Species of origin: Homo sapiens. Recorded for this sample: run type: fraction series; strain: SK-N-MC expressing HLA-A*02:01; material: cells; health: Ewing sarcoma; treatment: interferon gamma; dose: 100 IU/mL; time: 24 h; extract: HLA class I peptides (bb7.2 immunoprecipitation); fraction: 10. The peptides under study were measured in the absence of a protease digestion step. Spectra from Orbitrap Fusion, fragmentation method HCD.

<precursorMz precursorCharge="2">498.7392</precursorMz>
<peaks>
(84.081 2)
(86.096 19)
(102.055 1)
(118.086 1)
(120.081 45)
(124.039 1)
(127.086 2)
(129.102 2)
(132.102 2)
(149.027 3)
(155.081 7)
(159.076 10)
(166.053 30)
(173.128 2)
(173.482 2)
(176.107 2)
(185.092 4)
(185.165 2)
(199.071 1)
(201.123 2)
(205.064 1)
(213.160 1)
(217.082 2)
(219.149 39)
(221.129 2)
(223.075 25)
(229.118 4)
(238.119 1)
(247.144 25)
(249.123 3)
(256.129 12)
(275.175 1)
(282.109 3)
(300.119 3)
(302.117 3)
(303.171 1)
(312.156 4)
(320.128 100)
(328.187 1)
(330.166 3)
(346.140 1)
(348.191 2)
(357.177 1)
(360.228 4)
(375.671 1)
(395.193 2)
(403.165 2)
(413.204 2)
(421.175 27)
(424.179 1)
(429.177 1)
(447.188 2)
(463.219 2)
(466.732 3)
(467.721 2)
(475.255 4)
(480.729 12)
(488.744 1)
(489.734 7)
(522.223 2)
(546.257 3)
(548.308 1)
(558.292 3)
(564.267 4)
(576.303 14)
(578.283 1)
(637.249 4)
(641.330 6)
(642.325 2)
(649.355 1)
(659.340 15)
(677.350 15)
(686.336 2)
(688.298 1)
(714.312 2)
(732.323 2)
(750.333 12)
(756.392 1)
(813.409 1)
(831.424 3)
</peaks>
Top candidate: FVIDTTPGM[Oxidation], almost certain, 99%
Elemental formula: C44H69N9O15S; Error: +0.5 ppm; Backbone bonds with an ion: 7 of 8; Neutral mass: 995.464 Da; Residues whose order the peaks leave open: F1-V2
Assignments: 166.05 = y1; 223.08 = y2; 320.13 = y3; 421.18 = y4; 522.22 = y5; 637.25 = y6; 750.33 = y7; 247.14 = b2; 360.23 = b3; 475.26 = b4; 576.30 = b5; 677.35 = b6; 831.42 = b8; 102.06 = y1-CH4SO; 159.08 = y2-CH4SO; 205.06 = y2-H2O; 256.13 = y3-CH4SO; 302.12 = y3-H2O; 357.18 = y4-CH4SO; 403.17 = y4-H2O; 686.34 = y7-CH4SO; 732.32 = y7-H2O; 558.29 = b5-H2O; 659.34 = b6-H2O; 756.39 = b7-H2O; 813.41 = b8-H2O; 219.15 = a2; 548.31 = a5; 649.36 = a6; 489.73 = precursor-H2O²⁺; 127.09 = internal PG-CO; 155.08 = internal PG; 185.17 = internal VI-CO; 199.07 = internal DT-H2O; 201.12 = internal ID-CO; 213.16 = internal VI; 217.08 = internal DT; 229.12 = internal ID; 312.16 = internal IDT-H2O; 328.19 = internal VID; 330.17 = internal IDT; 86.10 = immonium L/I; 120.08 = immonium F